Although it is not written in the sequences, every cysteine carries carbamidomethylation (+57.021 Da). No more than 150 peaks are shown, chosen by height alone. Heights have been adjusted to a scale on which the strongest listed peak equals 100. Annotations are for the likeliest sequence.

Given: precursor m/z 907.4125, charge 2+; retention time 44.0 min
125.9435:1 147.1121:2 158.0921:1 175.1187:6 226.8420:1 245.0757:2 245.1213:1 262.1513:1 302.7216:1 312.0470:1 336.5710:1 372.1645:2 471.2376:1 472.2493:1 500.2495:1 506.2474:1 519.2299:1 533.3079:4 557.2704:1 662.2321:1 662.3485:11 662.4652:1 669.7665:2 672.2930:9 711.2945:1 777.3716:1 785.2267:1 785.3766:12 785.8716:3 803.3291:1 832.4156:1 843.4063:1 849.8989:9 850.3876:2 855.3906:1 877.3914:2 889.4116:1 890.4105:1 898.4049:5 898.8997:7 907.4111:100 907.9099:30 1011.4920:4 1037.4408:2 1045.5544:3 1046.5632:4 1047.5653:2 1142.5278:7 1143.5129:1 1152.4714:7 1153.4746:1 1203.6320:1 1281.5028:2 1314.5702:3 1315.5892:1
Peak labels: y(1)-NH3 = 158.0921; y(1) = 175.1187; b(2) = 245.0757; y(2)-NH3 = 245.1213; y(2) = 262.1513; a(4) = 472.2493; b(4) = 500.2495; y(9)++ = 506.2474; b(9)++ = 519.2299; y(5) = 533.3079; b(5) = 557.2704; y(6) = 662.3485; b(12)++ = 669.7665; b(6) = 672.2930; b(13)-H2O++ = 711.2945; y(7) = 777.3716; y(14)++ = 785.3766; y(14)++ M+1 = 785.8716; b(7) = 803.3291; y(15)++ = 849.8989; precursor-H2O++ = 898.4049; precursor-NH3++ = 898.8997; precursor++ = 907.4111; precursor++ M+1 = 907.9099; y(9) = 1011.4920; b(9) = 1037.4408; y(10) = 1142.5278; b(10) = 1152.4714; b(10) M+1 = 1153.4746; b(11) = 1281.5028; y(12) = 1314.5702
Candidate: DEVRGDMPHDEGTLSR (0.99)
Elemental formula: C72H116N24O29S | Theoretical neutral mass: 1812.8061 Da | Share of listed intensity explained: 88% | Species: Caenorhabditis elegans

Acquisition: Species listed for the study: Caenorhabditis elegans and Homo sapiens. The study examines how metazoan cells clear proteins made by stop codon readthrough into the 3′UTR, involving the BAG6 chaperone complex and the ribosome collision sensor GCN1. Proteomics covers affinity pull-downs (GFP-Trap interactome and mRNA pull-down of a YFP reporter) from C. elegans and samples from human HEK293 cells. Proteins were proteolysed with trypsin. Fragmentation was carried out by HCD, with Q Exactive HF as the instrument.